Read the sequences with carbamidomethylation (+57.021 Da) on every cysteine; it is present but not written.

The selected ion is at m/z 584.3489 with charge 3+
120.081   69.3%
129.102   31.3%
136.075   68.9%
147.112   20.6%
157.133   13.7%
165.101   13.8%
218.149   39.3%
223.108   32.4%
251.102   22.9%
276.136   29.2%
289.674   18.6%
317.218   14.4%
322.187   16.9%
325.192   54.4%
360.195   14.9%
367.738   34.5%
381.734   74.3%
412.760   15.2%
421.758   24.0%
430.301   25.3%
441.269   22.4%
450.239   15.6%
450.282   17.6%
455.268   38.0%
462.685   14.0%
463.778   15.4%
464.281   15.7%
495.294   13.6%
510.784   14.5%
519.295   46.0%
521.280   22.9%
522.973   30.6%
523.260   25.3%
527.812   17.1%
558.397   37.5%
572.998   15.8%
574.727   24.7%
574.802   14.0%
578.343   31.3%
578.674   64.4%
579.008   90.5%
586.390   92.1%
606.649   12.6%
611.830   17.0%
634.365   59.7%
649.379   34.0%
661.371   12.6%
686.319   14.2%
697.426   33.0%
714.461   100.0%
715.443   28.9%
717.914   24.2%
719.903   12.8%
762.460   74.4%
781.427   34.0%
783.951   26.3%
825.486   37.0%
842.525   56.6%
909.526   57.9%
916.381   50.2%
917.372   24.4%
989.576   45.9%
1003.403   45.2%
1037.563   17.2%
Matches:
- KAIHQALFQQGVLVAK 0.99
Mods: none; Error: -0.3 ppm; Bonds covered: 13 of 15; Observed mass: 1750.025 Da; Order taken from the database: K1-I3
Peaks accounted for:
m/z 120.081: imm. F
m/z 129.102: y1-H2O
m/z 147.112: y1
m/z 218.149: y2
m/z 276.136: FQ internal
m/z 289.674: b5++
m/z 317.218: y3
m/z 322.187: AIH internal
m/z 325.192: b6++
m/z 381.734: b7++
m/z 421.758: y8++
m/z 430.301: y4
m/z 450.282: b4
m/z 455.268: b8++
m/z 495.294: y9++
m/z 510.784: b9-NH3++
m/z 519.295: b9++
m/z 578.343: b5
m/z 578.674: precursor-NH3+++
m/z 579.008: precursor-NH3+++ 13C
m/z 586.390: y6
m/z 611.830: b11++
m/z 649.379: b6
m/z 661.371: b12++
m/z 697.426: y7-NH3
m/z 717.914: b13++
m/z 719.903: y13++
m/z 762.460: b7
m/z 825.486: y8-NH3
m/z 909.526: b8
m/z 989.576: y9

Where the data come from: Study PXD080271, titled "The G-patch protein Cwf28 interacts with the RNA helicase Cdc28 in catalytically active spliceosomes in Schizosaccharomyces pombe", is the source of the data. The sample derives from Schizosaccharomyces pombe. The sample: strain: h- cwf28-TAP::KanMX4; genotype: Cwf28 C-terminally TAP-tagged; material: tandem affinity purification eluate from cells; treatment: bait: Cwf28-TAP; medium: YE + 5S, 32 °C; extract: tandem affinity purification, tryptic digest. Digested with trypsin. Fragmentation: HCD; instrument: LTQ Orbitrap Elite.